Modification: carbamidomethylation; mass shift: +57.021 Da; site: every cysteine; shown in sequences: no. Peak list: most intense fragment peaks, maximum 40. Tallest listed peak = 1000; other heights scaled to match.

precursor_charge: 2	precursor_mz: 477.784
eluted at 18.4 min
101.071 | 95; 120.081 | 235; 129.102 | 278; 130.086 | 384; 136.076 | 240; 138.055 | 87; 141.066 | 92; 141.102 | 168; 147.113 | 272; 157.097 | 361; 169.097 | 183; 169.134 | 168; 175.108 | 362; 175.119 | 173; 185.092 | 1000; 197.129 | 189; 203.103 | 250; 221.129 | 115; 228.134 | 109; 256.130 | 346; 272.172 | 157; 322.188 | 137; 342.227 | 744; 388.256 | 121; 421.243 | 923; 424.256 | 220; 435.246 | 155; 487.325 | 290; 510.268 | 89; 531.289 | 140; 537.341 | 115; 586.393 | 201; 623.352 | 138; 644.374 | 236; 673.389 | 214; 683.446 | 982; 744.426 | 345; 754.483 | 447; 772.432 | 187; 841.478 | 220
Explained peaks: -
Best candidate: no reliable match

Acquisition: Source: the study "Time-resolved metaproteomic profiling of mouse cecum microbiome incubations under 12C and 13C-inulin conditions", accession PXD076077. Peptides were produced with trypsin as the protease. Precursors were fragmented using HCD; instrument: Orbitrap Fusion.